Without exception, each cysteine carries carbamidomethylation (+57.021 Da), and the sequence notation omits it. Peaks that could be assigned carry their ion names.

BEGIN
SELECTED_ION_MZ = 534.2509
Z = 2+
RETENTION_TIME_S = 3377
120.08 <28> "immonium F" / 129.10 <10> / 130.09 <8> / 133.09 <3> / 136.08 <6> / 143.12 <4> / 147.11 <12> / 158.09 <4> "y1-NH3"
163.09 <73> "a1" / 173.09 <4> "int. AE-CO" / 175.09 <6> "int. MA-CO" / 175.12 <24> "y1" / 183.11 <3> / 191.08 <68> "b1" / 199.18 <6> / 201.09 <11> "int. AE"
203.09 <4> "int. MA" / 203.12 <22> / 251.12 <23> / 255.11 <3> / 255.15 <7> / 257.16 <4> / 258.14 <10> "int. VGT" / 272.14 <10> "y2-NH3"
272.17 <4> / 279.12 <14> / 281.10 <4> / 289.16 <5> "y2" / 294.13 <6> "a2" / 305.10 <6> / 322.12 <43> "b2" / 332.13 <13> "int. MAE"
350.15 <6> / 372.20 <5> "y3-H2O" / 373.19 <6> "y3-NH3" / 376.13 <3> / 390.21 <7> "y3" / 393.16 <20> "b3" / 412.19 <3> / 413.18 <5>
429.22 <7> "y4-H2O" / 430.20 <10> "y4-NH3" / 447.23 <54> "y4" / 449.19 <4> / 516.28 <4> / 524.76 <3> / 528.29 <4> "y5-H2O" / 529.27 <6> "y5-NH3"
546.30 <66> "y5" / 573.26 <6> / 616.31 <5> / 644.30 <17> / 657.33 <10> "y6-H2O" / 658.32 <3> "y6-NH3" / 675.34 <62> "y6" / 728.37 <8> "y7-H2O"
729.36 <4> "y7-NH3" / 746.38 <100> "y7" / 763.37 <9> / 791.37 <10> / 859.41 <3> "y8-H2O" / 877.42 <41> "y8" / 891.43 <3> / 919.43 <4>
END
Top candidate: [Carbamyl]-FMAEVGTNR [confident]
Formula: C44H70N14O15S
Share of listed intensity explained: 77%
Taxon: Homo sapiens

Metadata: The sample analysed here came from Homo sapiens. Sample conditions: clinical group: histologically normal; time: adult; material: CD4+ T cells; extract: basic reversed-phase peptide fractionation; method: basic reversed-phase fractionation, LTQ Orbitrap Elite; fraction: 04. Cleavage enzyme: trypsin. Fragmentation | HCD.